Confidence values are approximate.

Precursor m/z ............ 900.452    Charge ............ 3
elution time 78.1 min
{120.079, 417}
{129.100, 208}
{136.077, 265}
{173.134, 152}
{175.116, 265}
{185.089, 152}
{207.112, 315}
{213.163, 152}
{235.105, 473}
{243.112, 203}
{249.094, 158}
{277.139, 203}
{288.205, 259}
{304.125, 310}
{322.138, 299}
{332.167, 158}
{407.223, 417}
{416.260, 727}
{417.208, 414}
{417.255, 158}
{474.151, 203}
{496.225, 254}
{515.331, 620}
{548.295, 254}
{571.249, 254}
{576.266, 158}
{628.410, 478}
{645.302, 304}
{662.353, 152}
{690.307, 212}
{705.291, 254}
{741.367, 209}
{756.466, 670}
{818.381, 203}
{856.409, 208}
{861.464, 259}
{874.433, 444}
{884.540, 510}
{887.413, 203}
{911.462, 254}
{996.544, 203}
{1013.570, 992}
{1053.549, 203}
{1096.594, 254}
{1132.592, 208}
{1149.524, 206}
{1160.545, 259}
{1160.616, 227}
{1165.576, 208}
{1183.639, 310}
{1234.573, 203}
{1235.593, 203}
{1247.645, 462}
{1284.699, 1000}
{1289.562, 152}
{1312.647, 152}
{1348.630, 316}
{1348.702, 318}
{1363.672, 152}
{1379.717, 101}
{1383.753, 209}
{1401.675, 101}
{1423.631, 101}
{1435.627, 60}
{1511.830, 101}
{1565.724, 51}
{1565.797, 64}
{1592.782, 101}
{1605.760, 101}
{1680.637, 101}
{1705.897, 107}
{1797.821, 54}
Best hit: YASILNGYQNQVTSM[Oxidation]EQQLVQLR [confident]
Mods: oxidation on M15
Intensity explained: 47%
Bonds covered: 14 of 22
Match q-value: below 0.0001
Observed mass: 2698.334 Da
Order not shown by the fragments: Y1-A2, I4-N6, G7-V12
Peak assignments:
- 136.077: imm. Y
- 175.116: y1+
- 207.112: a2+
- 235.105: b2+
- 288.205: y2+
- 304.125: b3-H2O+
- 322.138: b3+
- 416.260: y3+
- 417.208: b4-H2O+
- 515.331: y4+
- 628.410: y5+
- 662.353: b6+
- 756.466: y6+
- 884.540: y7+
- 996.544: y8-NH3+
- 1013.570: y8+
- 1160.616: y9+
- 1183.639: y10-CH4SO+
- 1234.573: b11-H2O+
- 1235.593: b11-NH3+
- 1247.645: y10+
- 1348.702: y11+
- 1383.753: y12-CH4SO+
- 1797.821: b16-H2O+

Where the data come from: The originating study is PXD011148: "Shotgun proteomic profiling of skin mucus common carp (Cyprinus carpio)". The sample was obtained from Cyprinus carpio. The study examines how common carp skin mucus proteins change after exposure to the ciliate parasite Ichthyophthirius multifiliis. Fish were exposed by cohabitation with naturally infected gourami, and their skin mucus was sampled at 1 and 9 days post-exposure, alongside non-exposed controls (3 fish per group). Enzymatic digestion was performed using trypsin. MS/MS acquired on TripleTOF 5600.